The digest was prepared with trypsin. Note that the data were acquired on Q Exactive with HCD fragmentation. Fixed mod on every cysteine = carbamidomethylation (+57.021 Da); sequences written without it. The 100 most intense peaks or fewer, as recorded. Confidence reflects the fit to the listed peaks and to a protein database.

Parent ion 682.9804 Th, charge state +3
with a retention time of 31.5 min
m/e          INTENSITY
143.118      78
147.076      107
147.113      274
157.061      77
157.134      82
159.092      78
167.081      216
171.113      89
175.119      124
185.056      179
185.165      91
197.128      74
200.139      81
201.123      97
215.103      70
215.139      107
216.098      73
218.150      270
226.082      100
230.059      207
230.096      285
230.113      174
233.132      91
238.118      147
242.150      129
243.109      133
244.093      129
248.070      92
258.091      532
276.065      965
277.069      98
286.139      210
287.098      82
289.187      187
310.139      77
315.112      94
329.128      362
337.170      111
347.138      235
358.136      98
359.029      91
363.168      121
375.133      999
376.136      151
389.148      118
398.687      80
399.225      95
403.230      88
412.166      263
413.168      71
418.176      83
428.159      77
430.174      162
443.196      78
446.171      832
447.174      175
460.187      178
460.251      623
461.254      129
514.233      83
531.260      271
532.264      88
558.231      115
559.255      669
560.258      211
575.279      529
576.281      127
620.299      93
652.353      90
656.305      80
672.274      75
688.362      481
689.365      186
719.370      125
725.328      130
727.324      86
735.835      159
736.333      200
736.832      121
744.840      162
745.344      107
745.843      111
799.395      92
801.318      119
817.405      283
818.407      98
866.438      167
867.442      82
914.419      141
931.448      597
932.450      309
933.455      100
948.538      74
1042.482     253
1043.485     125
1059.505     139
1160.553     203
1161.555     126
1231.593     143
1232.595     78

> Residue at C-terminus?
Lysine (K)

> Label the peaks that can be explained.
143.118 -> VA-CO internal, 147.113 -> y1+, 171.113 -> VA internal, 200.139 -> y2-H2O+, 201.123 -> y2-NH3+, 215.103 -> DV internal, 216.098 -> NE-CO internal, 218.150 -> y2+, 226.082 -> NE-H2O internal, 230.096 -> PC-CO internal, 230.113 -> TQ internal, 243.109 -> QN internal, 244.093 -> NE internal, 248.070 -> a2+, 258.091 -> PC internal, 276.065 -> b2+, 277.069 -> b2+ iso1, 286.139 -> DVA internal, 287.098 -> DGN internal, 289.187 -> y3+, 329.128 -> PCA internal, 347.138 -> a3+, 358.136 -> DGNA internal, 375.133 -> b3+, 376.136 -> b3+ iso1, 399.225 -> DVAL internal, 403.230 -> y4+, 418.176 -> a4+, 428.159 -> b4-H2O+, 430.174 -> PCAT internal, 446.171 -> b4+, 447.174 -> b4+ iso1, 460.251 -> y5+, 461.254 -> y5+ iso1, 531.260 -> a5+, 532.264 -> a5+ iso1, 558.231 -> PCATQ internal, 559.255 -> b5+, 560.258 -> b5+ iso1, 575.279 -> y6+, 576.281 -> y6+ iso1, 656.305 -> b6+, 672.274 -> PCATQN internal, 688.362 -> y7+, 689.365 -> y7+ iso1, 735.835 -> y14-H2O++, 736.333 -> y14-NH3++, 736.832 -> y14-NH3++ iso1, 744.840 -> y14++, 745.344 -> y14++ iso1, 745.843 -> y14++ iso2, 799.395 -> y8-H2O+, 817.405 -> y8+, 818.407 -> y8+ iso1, 914.419 -> y9-NH3+, 931.448 -> y9+, 932.450 -> y9+ iso1, 933.455 -> y9+ iso2, 1042.482 -> y10-NH3+, 1043.485 -> y10-NH3+ iso1, 1059.505 -> y10+, 1160.553 -> y11+, 1161.555 -> y11+ iso1, 1231.593 -> y12+, 1232.595 -> y12+ iso1

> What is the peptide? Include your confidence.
{"CDVALPCATQNELDGNAAK": "99%"}